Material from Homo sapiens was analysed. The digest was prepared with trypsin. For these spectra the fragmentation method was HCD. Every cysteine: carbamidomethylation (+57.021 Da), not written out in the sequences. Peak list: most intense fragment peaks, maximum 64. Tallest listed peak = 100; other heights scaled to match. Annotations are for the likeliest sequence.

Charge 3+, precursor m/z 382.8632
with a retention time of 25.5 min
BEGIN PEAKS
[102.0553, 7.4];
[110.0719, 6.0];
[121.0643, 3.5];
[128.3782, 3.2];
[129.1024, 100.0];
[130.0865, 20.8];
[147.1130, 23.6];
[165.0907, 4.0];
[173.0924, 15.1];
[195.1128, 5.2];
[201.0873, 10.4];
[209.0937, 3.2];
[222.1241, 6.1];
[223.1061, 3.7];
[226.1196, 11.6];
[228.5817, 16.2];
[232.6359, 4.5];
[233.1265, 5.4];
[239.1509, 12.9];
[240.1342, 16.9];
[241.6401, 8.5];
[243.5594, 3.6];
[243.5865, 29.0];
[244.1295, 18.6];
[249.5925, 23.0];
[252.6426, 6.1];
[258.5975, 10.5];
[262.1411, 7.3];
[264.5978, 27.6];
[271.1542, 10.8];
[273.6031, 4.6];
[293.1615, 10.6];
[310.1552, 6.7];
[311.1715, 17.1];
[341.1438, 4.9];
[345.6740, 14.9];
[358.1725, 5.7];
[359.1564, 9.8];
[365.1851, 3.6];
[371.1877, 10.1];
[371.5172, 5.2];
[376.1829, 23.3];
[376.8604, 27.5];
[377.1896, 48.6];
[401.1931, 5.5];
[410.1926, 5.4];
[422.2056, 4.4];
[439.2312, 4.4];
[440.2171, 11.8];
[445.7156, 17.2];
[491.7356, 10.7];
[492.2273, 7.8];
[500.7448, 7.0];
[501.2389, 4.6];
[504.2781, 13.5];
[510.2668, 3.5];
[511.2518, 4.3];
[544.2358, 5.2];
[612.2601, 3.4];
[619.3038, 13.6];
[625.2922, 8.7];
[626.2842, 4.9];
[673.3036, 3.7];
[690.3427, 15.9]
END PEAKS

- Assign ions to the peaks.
  147.1130 → y1
262.1411 → y2
376.1829 → y3
504.2781 → y4
252.6426 → y4 2+
619.3038 → y5
310.1552 → y5 2+
690.3427 → y6
345.6740 → y6 2+
410.1926 → y7 2+
445.7156 → y8 2+
500.7448 → b9 2+
129.1024 → y1-H2O
130.0865 → y1-NH3
244.1295 → y2-H2O
358.1725 → y3-H2O
359.1564 → y3-NH3
401.1931 → y7-H2O 2+
239.1509 → b2-H2O
240.1342 → b2-NH3
311.1715 → b3-NH3
439.2312 → b4-H2O
440.2171 → b4-NH3
510.2668 → b5-H2O
511.2518 → b5-NH3
625.2922 → b6-H2O
626.2842 → b6-NH3
491.7356 → b9-H2O 2+
492.2273 → b9-NH3 2+
376.8604 → prec-H2O 3+
377.1896 → prec-NH3 3+
173.0924 → int(AE-CO)
201.0873 → int(AE)
102.0553 → immonium E

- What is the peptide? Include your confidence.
  1. QKAEADKNDK | secure, 99%

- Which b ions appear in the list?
  b9.

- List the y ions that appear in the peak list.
  y1, y2, y3, y4, y5, y6, y7 and y8.

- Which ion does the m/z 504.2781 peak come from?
  For m/z 504.2781, the assignment is y4: the last 4 residues (KNDK), charge 1+.